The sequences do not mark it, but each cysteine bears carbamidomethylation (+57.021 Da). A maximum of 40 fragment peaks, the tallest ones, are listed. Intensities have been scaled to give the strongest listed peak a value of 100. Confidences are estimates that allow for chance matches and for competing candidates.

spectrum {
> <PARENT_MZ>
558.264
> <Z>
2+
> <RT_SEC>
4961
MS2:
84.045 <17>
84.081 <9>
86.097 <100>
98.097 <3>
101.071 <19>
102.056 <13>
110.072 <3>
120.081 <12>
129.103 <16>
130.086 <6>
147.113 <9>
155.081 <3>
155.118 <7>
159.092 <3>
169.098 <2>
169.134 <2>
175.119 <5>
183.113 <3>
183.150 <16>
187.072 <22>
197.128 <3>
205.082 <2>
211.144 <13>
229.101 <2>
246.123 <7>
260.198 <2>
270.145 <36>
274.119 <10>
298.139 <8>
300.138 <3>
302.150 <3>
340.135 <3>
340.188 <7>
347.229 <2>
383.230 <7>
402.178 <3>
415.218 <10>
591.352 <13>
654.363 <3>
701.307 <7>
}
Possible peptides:
1) SWQPMAPLEG	good, 90%
Modifications: none
Chemical formula: C50H74N12O15S
Matched intensity: 54%
Bonds covered: 4 of 9
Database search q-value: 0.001
Stretches of unproven order: S1-W2, P4-A6, P7-L8, E9-G10
Assignments: 205.082 y2; 415.218 y4; 274.119 b2; 402.178 b3; 701.307 b6; 187.072 y2-H2O; 246.123 a2; 300.138 int(PMA); 340.188 int(PLE); 84.045 Imm-E-H2O; 86.097 Imm-L/I; 101.071 Imm-Q; 102.056 Imm-E; 159.092 Imm-W

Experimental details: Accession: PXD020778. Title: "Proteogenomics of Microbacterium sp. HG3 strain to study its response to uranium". Sample organism: Microbacterium sp. The proteins were cleaved with trypsin. Instrument for these spectra: Q Exactive HF.